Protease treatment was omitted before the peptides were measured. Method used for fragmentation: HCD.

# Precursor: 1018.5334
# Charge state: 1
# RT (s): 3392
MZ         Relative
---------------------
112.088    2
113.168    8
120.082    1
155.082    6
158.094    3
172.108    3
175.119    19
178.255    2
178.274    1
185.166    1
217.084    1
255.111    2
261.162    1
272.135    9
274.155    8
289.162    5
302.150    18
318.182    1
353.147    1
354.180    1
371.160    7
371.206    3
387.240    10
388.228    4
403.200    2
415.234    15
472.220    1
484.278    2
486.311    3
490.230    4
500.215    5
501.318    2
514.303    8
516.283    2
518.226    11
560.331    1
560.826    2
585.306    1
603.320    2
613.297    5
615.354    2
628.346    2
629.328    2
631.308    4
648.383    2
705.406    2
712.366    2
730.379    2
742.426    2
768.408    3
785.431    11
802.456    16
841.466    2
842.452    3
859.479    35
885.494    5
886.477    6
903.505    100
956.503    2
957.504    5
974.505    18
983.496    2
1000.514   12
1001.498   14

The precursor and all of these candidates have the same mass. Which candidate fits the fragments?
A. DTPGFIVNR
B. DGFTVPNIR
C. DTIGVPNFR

DTPGFIVNR, candidate A. Ion types: b and y; matched: 13 for A, 2 for B and 4 for C.

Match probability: 99%
Ions assigned:
* 175.119 = y1+
* 289.162 = y2+
* 388.228 = y3+
* 501.318 = y4+
* 648.383 = y5+
* 705.406 = y6+
* 802.456 = y7+
* 903.505 = y8+
* 217.084 = b2+
* 371.160 = b4+
* 518.226 = b5+
* 631.308 = b6+
* 730.379 = b7+
* 785.431 = y7-NH3+
* 885.494 = y8-H2O+
* 886.477 = y8-NH3+
* 353.147 = b4-H2O+
* 500.215 = b5-H2O+
* 613.297 = b6-H2O+
* 712.366 = b7-H2O+
* 490.230 = a5+
* 1000.514 = precursor-H2O+
* 1001.498 = precursor-NH3+
* 155.082 = int. PG
* 261.162 = int. FI
* 302.150 = int. PGF
* 318.182 = int. GFI
* 403.200 = int. TPGF
* 415.234 = int. PGFI
* 514.303 = int. PGFIV
* 628.346 = int. PGFIVN
* 112.088 = imm(R-NH3)
* 120.082 = imm(F)